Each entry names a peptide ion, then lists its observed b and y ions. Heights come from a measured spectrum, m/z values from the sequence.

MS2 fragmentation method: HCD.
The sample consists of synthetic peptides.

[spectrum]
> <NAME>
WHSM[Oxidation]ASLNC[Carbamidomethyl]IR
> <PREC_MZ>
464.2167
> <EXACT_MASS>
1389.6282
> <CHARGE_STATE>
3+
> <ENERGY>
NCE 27
[562.277,100] <y4>
[675.361,37] <y5>
[448.234,28] <y3>
[716.282,17] <b6>
[629.250,14] <b5>
[358.645,13] <b6²⁺>
[175.119,11] <y1>
[324.146,10] <b2>
[288.203,8] <y2>
[762.393,7] <y6>
[279.610,6] <b4²⁺>
[829.366,5] <b7>
[281.642,4] <y4²⁺>
[411.178,4] <b3>
[338.184,3] <y5²⁺>
[415.187,3] <b7²⁺>
[315.129,2] <b5²⁺>

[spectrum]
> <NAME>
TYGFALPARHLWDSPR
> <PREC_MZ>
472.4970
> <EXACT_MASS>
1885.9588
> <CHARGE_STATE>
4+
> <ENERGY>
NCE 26
[617.826,100] <y10²⁺>
[709.886,33] <y12²⁺>
[541.623,25] <y14³⁺>
[674.368,16] <y11²⁺>
[359.204,11] <y3>
[412.220,11] <y10³⁺>
[265.118,7] <b2>
[660.310,7] <y5>
[474.231,6] <y4>
[595.978,6] <y15³⁺>
[522.616,5] <y13³⁺>
[449.914,4] <y11³⁺>
[811.931,4] <y14²⁺>
[569.299,3] <y9²⁺>
[322.140,2] <b3>
[540.245,2] <b5>
[783.420,2] <y13²⁺>
[272.172,1] <y2>
[473.593,1] <y12³⁺>

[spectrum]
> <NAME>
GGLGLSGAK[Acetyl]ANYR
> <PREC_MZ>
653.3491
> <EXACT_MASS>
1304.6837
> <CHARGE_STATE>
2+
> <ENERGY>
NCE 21
[908.458,100] <y8>
[821.426,55] <y7>
[398.240,35] <b5>
[523.262,22] <y4>
[693.368,22] <y5>
[485.272,20] <b6>
[539.786,20] <y10²⁺>
[285.156,18] <b4>
[452.225,13] <y3>
[764.405,13] <y6>
[1078.564,13] <y10>
[596.328,12] <y11²⁺>
[511.275,9] <y9²⁺>
[783.436,9] <b9>
[1021.543,9] <y9>
[454.733,8] <y8²⁺>
[338.182,7] <y2>
[175.119,6] <y1>
[613.330,6] <b8>
[854.473,6] <b10>
[228.134,5] <b3>
[968.516,3] <b11>
[542.293,2] <b7>
[1131.579,2] <b12>

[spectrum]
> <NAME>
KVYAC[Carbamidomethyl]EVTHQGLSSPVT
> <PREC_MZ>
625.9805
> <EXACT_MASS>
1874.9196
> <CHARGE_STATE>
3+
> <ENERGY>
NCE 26
[780.877,100] <b14²⁺>
[120.066,64] <y1>
[878.938,64] <b16²⁺>
[693.845,24] <b12²⁺>
[637.303,20] <b11²⁺>
[737.361,17] <b13²⁺>
[316.187,12] <y3>
[829.404,9] <b15²⁺>
[608.793,7] <b10²⁺>
[743.354,4] <y14²⁺>
[751.344,4] <b6>
[110.071,3] <H immonium>
[219.134,3] <y2>
[228.171,3] <b2>
[403.219,3] <y4>
[463.241,3] <y9²⁺>
[951.460,3] <b8>
[544.763,1] <b9²⁺>

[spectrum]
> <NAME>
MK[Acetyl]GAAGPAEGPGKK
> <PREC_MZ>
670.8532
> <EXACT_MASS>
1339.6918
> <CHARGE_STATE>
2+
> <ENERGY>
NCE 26
[1039.553,100] <y12>
[302.153,53] <b2>
[840.457,40] <y9>
[911.495,37] <y10>
[605.333,33] <y13²⁺>
[430.212,24] <b4>
[359.175,21] <b3>
[486.303,17] <y5>
[783.436,14] <y8>
[501.249,13] <b5>
[982.532,13] <y11>
[855.403,5] <b9>
[520.280,4] <y12²⁺>
[1194.594,4] <b13>
[147.113,3] <y1>
[558.270,3] <b6>